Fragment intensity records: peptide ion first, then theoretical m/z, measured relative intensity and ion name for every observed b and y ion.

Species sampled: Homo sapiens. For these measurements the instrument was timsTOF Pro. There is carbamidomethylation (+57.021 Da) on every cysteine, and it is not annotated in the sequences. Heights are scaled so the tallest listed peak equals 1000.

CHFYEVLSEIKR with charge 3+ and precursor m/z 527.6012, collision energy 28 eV
632.373[1000] "y5"
737.271[469] "b5"
303.214[442] "y2"
608.229[389] "b4"
836.340[316] "b6"
445.165[284] "b3"
475.215[274] "b7++"
642.353[247] "y10++"
487.287[237] "y8++"
416.298[205] "y3"
844.525[147] "y7"
545.341[121] "y4"
298.097[116] "b2"
973.568[105] "y8"
745.457[68] "y6"
949.424[53] "b7"

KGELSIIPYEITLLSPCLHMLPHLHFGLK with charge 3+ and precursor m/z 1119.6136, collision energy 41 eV
565.808[1000] "b10++"
515.282[796] "b5"
1057.574[441] "y18++"
596.837[323] "y10++"
850.450[301] "y14++"
628.366[290] "b6"
829.474[290] "b15++"
893.966[290] "y15++"
601.346[237] "y5"
1308.695[226] "y22++"
741.451[161] "b7"
428.250[118] "b4"
948.541[118] "y8"
426.248[108] "y7++"
1699.892[108] "y14"

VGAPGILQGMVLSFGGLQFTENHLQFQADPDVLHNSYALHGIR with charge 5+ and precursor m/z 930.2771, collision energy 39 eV
1023.566[1000] "b11"
584.305[892] "y10++"
916.500[774] "y8"
690.381[627] "y12++"
515.775[598] "y9++"
796.421[588] "y14++"
924.497[588] "b10"
829.468[549] "y7"
1091.045[520] "y19++"
736.435[510] "b8"
853.934[490] "y15++"
1027.016[461] "y18++"
1167.602[461] "y10"
382.208[422] "b5"
1177.602[392] "b23++"
1136.650[343] "b12"
1427.771[274] "b15"
666.405[265] "y6"
495.293[235] "b6"
608.377[216] "b7"
953.482[216] "y17++"
1030.543[206] "y9"
1147.587[206] "y20++"
1461.718[206] "y25++"
889.453[196] "y16++"
482.283[108] "y4"
793.457[98] "b9"

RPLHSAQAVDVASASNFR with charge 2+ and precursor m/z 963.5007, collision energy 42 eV
752.369[1000] "y7"
851.437[898] "y8"
254.161[816] "b2"
1174.633[735] "b11"
960.537[714] "b9"
681.331[653] "y6"
1559.756[531] "y15"
1075.564[224] "b10"
662.373[204] "b6"

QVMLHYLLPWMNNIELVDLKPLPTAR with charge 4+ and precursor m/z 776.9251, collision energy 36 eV
472.259[1000] "b4"
444.257[802] "y4"
912.506[780] "y16++"
846.986[714] "y15++"
654.393[703] "y6"
443.236[637] "b7++"
1281.681[615] "b10"
386.694[593] "b6++"
885.465[549] "b7"
305.163[527] "b5++"
359.175[505] "b3"
676.401[505] "y12++"
1054.072[483] "y18++"
1005.546[472] "y17++"
763.886[385] "b12++"
782.488[352] "y7"
1109.668[330] "y10"
732.943[264] "y13++"
1110.614[253] "y19++"
499.778[242] "b8++"
998.549[242] "b8"
557.341[143] "y5"
1351.794[132] "y12"
772.381[121] "b6"
1010.599[121] "y9"
1095.602[121] "b9"

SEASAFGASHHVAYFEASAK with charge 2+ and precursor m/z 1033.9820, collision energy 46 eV
376.219[1000] "y4"
1122.558[764] "y10"
305.182[688] "y3"
288.119[634] "b3"
1259.617[602] "y11"
446.188[559] "b5"
505.262[548] "y5"
815.393[387] "y7"
593.257[365] "b6"
808.347[312] "b9"
1346.649[312] "y12"
1082.465[258] "b11"
721.315[226] "b8"
652.330[215] "y6"
886.430[140] "y8"
1181.533[118] "b12"
945.406[108] "b10"
1252.571[108] "b13"

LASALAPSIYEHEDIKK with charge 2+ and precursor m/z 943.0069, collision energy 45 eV
343.198[1000] "b4"
456.282[936] "b5"
527.319[807] "b6"
272.160[661] "b3"
1358.695[615] "y11"
275.208[514] "y2"
769.420[367] "y6"
1497.722[349] "b14"
388.292[303] "y3"
898.463[303] "y7"
632.361[266] "y5"
1613.853[266] "y14"
624.372[248] "b7"
824.488[202] "b9"
1061.526[193] "y8"
1382.695[193] "b13"
1542.816[193] "y13"
1429.732[110] "y12"
503.319[101] "y4"

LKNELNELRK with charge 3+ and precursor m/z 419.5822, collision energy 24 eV
572.328[1000] "y9++"
485.272[782] "b4"
356.703[736] "b6++"
659.383[724] "y5"
451.259[689] "y7++"
303.214[667] "y2"
545.341[632] "y4"
243.140[529] "b4++"
772.468[517] "y6"
1015.553[379] "y8"
508.280[345] "y8++"
598.356[310] "b5"
901.510[241] "y7"
416.298[138] "y3"

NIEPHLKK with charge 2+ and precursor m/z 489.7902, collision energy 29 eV
275.208[1000] "y2"
388.292[819] "y3"
704.373[650] "b6"
525.351[639] "y4"
591.289[506] "b5"
454.230[325] "b4"
832.468[133] "b7"

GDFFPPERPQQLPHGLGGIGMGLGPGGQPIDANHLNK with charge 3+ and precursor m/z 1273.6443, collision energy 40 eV
696.379[1000] "y6"
1201.607[721] "b23++"
937.471[567] "b17++"
908.960[450] "b16++"
625.342[369] "y5"
1022.524[351] "b19++"
1307.155[198] "b26++"
790.341[99] "b7"
1260.661[99] "y26++"

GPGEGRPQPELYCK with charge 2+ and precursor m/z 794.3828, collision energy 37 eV
398.167[1000] "b5"
712.333[964] "y5"
307.143[836] "y2"
779.379[836] "b8"
1034.498[545] "y8"
583.291[382] "y4"
1118.559[200] "b11"

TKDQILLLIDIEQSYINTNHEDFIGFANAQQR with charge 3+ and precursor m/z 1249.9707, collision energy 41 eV
431.236[1000] "y3"
230.150[612] "b2"
812.488[552] "b7"
1038.656[328] "b9"
1153.683[299] "b10"
699.404[149] "b6"
1566.798[149] "b27++"